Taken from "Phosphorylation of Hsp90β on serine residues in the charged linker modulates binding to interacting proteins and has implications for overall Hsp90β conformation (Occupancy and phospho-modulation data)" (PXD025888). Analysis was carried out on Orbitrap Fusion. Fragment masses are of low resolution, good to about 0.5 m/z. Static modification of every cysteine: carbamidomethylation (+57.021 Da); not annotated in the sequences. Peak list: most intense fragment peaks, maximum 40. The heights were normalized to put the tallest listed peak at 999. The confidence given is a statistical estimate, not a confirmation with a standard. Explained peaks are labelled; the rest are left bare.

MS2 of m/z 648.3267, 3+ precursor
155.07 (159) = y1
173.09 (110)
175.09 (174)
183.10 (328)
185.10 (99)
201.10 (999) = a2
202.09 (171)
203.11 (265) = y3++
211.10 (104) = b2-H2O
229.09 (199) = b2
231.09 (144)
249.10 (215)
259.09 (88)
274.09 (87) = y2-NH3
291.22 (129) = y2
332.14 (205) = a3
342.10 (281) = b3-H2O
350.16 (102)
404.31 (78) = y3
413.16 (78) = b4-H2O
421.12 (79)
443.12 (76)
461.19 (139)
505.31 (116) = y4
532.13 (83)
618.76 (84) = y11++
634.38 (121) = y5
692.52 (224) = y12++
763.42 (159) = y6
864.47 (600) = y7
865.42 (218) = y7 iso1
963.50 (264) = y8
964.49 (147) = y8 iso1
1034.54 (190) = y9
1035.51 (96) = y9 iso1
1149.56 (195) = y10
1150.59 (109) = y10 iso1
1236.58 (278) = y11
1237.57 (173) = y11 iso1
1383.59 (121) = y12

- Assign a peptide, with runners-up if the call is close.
    EVMAEFSDAVTEETLK[Label:13C(6)15N(2)]K[Label:13C(6)15N(2)], probability 99%

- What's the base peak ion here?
  The peak at m/z 201.10 is the ion a2, which here means the first 2 residues (EV), charge 1+, minus CO.

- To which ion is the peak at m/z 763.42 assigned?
  The ion y6 accounts for m/z 763.42: the last 6 residues (EETLKK), charge 1+.